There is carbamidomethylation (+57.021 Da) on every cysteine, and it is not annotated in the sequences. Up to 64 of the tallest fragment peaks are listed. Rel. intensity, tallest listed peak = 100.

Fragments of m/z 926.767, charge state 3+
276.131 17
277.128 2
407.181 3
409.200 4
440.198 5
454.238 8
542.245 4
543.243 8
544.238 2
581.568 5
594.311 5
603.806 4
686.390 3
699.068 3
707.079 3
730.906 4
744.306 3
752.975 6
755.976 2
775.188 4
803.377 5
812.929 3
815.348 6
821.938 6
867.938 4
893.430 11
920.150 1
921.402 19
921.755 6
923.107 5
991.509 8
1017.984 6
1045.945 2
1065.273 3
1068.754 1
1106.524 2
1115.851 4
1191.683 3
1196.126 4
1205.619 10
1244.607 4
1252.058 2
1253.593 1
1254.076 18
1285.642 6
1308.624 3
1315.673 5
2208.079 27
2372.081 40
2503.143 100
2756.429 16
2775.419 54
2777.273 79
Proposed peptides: {"FQMYSSDWIDGLNPNKDIYTENK": 0.60}
Measured neutral mass: 2777.279 Da
What each peak is: 276.131 = b2, 407.181 = b3, 454.238 = int NPNK, 744.306 = b6, 1017.984 = y17²⁺, 1106.524 = y9-H2O, 1252.058 = y21²⁺, 2372.081 = y20, 2503.143 = y21

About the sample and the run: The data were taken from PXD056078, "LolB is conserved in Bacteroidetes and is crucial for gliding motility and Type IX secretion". Species sampled: Flavobacterium johnsoniae. Protein digestion was performed with trypsin. Spectra were acquired on timsTOF Pro.